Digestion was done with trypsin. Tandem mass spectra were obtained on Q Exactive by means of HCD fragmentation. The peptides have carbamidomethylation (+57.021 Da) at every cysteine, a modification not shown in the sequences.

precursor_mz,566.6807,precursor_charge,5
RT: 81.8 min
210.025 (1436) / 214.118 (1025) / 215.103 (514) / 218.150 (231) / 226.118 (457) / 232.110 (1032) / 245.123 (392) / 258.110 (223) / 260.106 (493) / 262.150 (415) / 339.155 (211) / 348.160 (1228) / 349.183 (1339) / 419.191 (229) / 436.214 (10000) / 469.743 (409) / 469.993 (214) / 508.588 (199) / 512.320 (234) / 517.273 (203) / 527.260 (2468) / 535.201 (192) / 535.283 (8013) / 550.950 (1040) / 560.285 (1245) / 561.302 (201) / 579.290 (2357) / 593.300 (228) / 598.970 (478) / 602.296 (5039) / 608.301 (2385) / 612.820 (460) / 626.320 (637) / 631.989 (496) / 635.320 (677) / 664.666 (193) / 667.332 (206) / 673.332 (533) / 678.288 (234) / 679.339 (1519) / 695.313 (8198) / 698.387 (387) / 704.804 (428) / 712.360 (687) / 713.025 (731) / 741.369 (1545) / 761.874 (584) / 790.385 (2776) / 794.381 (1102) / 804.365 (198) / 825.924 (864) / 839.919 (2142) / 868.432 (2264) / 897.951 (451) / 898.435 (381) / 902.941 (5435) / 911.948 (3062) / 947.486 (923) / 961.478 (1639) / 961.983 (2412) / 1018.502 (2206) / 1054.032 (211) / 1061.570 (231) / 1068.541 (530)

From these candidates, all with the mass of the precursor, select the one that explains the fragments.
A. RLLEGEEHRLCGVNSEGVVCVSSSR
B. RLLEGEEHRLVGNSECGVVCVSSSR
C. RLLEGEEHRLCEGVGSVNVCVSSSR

Best fit: C

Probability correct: 99%
Annotation: 436.214 [y4], 695.313 [y6], 535.283 [y5], 902.941 [b16-H2O^2], 911.948 [b16^2], 790.385 [b13^2], 527.260 [b13^3], 961.983 [b17^2 13C], 608.301 [b16^3], 579.290 [b15^3], 868.432 [b15^2], 1018.502 [b18^2], 839.919 [b14^2], 961.478 [b17^2], 679.339 [b18^3], 349.183 [y3], 560.285 [b14^3], 348.160 [y6^2], 794.381 [y7], 232.110 [VC-CO internal], 214.118 [VN internal], 712.360 [b19^3], 761.874 [b12^2], 260.106 [VC internal], 262.150 [y2], 245.123 [y2-NH3], 698.387 [b6], 678.288 [y6-NH3], 512.320 [b4], 419.191 [y4-NH3], 339.155 [y6-H2O^2], 517.273 [y5-H2O]